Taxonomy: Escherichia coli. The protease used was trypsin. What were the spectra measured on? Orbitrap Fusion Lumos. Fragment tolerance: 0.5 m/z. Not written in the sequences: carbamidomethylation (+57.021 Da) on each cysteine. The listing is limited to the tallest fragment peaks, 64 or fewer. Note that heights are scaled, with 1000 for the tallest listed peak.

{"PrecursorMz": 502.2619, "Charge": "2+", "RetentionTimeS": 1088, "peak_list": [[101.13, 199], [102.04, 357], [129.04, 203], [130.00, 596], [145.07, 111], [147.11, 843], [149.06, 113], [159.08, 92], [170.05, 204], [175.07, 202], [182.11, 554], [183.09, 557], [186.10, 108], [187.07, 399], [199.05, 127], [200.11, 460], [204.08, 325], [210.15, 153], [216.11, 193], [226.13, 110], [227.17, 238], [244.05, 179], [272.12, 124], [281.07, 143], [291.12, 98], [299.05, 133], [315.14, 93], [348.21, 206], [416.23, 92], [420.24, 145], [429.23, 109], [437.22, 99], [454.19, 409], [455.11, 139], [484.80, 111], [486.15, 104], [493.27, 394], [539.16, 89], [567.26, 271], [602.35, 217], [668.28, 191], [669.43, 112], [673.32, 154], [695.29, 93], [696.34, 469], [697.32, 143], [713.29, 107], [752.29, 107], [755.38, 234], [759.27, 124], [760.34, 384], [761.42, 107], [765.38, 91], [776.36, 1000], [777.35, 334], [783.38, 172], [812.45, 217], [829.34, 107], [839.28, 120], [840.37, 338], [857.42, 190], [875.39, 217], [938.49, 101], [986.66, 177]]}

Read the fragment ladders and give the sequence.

The precursor ion (m/z 502.2619, charge 2+) has a neutral mass of 1002.509 Da.

Reading the y ions from the C-terminus, with water plus a proton (19.018) as the start:
y1 147.11: +128.09 = K/Q
y2 204.08: +56.97 = G
y3 291.12: +87.04 = S
y4 420.24: +129.12 = E
y ion 776.36: +356.12 = a gap, not read here
y ion 875.39: +99.03 = V
MH+ minus the last y ion: 128.13 = K/Q

b ladder, starting at 1.007 for a proton, read from the N-terminus:
b ion 315.14: +314.13 = tentatively K/Q + W, order unknown
b ion 713.29: +398.15 = a gap, not read here
b ion 857.42: +144.13 = tentatively G + S, order unknown
Step from the last b ion to MH+ less water: 128.09 = K/Q

Across the two ladders, b 315.14 to the complement of y 776.36: 86.98 = S
Across the two ladders, b 315.14 to the complement of y 420.24: 269.14 = tentatively L/I + R, order unknown

The steps fix (K/Q)VS(269.14 Da)ESG(K/Q), where a mass stands for residues that they leave open.

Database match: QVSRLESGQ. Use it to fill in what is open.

- RL: calculated 269.185, observed 269.14
Calculated mass 1002.509 Da; observed 1002.509 Da.

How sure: secure
Peak labels:
ion	m/z
a(1)	101.13
y(1)-H2O	129.04
y(1)	147.11
y(2)-H2O	186.10
a(2)	200.11
y(2)	204.08
b(2)-H2O	210.15
y(3)	291.12
b(3)	315.14
y(4)	420.24
prec-H2O^2	493.27
b(5)-NH3	567.26
b(6)-H2O	695.29
b(6)	713.29
y(7)	776.36
y(7)+i	777.35
b(7)-NH3	783.38
b(8)	857.42
y(8)	875.39